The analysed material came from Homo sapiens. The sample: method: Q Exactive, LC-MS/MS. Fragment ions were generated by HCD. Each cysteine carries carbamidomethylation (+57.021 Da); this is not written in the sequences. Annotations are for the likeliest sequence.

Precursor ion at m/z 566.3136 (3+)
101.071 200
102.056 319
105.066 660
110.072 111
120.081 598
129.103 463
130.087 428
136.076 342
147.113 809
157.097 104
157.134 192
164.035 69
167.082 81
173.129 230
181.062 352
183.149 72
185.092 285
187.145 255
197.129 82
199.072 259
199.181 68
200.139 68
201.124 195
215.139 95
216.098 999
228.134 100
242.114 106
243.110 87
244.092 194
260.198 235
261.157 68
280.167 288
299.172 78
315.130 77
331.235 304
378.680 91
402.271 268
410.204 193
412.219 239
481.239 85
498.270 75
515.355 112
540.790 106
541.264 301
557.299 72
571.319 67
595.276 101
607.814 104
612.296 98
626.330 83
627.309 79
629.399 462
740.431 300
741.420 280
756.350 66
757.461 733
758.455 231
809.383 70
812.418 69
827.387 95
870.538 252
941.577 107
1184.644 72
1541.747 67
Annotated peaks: 147.11: y1 +K; 260.20: y2 +I; 331.24: y3 +A; 402.27: y4 +A; 515.36: y5 +L; 629.40: y6 +N; 757.46: y7 +Q; 870.54: y8 +I; 941.58: y9 +A; 741.42: y14 2+; 216.10: b2 +SQ; 627.31: b6; 756.35: b7 +E; 827.39: b8 +A; 129.10: y1-H2O; 130.09: y1-NH3; 740.43: y7-NH3; 199.07: b2-NH3; 809.38: b8-H2O; 157.10: internal PS-CO; 167.08: internal PS-H2O; 173.13: internal SL-CO; 185.09: internal PS; 200.14: internal LN-CO; 201.12: internal SL; 228.13: internal LN; 243.11: internal QN; 244.09: internal NE; 299.17: internal NLA; 315.13: internal NEA; 412.22: internal PSLN; 541.26: internal PSLNE; 612.30: internal PSLNEA; 101.07: imm(Q); 102.06: imm(E)
Proposed sequence: SQPSLNEAIQNLAAIK
P(correct): 0.99
Runners-up: -
Mods: none; Elemental formula: C73H125N21O25; Calculated mass: 1695.9155 Da; Mass error: +2.0 ppm; Matched intensity: 65%; Protein: Glycine N-acyltransferase (GLYAT, Q6IB77); Precursor neutral mass: 1695.919 Da; Order not fixed by the main ion series: S1-Q2, P3-N6